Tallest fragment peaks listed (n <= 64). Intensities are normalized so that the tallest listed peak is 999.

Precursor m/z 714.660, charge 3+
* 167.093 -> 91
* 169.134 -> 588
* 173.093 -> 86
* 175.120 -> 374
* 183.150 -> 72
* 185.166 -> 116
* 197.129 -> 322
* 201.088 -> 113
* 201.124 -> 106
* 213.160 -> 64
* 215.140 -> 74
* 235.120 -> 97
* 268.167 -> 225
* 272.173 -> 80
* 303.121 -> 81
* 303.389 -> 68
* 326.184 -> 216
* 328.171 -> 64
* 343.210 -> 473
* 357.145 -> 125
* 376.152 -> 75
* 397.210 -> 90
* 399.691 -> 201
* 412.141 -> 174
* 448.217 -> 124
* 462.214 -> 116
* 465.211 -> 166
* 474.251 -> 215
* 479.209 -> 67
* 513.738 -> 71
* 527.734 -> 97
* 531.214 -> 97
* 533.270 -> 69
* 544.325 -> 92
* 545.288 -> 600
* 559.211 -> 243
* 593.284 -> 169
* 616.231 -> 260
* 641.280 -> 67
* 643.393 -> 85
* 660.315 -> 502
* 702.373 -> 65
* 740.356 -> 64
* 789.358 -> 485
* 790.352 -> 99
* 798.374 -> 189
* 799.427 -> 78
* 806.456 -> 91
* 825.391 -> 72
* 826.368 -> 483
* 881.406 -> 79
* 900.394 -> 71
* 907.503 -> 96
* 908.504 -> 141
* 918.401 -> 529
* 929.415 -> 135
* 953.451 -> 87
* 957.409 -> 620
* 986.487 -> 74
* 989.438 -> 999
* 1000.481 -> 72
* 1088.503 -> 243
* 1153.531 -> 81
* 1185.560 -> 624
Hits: {"GC(cam)H(cam)FGPIMPVAEEDAMPAR": "toss-up, 60%", "(cam)-GC(cam)HFGPIMPVAEEDAMPAR": "long shot, 15%"}
Precursor neutral mass: 2140.958 Da
Fragment annotation under the best match: 169.134 is PV-CO internal, 173.093 is AE-CO internal, 175.120 is y_1+, 197.129 is PV internal, 201.088 is AE internal, 268.167 is GPI internal, 326.184 is y_3-NH3+, 328.171 is MPV internal, 343.210 is y_3+, 357.145 is b_6++, 397.210 is PVAE internal, 412.141 is b_3+, 474.251 is y_4+, 479.209 is b_8++, 527.734 is b_9++, 531.214 is a_4+, 545.288 is y_5+, 559.211 is b_4+, 593.284 is y_11++, 616.231 is b_5+, 641.280 is PVAEED internal, 660.315 is y_6+, 789.358 is y_7+, 798.374 is a_7+, 826.368 is b_7+, 918.401 is y_8+, 929.415 is a_8+, 957.409 is b_8+, 989.438 is y_9+, 1088.503 is y_10+, 1153.531 is b_10+, 1185.560 is y_11+

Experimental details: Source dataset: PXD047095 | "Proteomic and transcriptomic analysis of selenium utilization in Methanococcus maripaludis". The sample is from Methanococcus maripaludis. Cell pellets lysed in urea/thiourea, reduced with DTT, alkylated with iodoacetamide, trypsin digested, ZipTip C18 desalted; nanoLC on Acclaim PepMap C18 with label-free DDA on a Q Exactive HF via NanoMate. Experimental condition: strain: JJ (DSM 2067); genome: CP026606; material: cells; medium: McSe medium. Protein cleavage by trypsin. How were the ions fragmented? By HCD.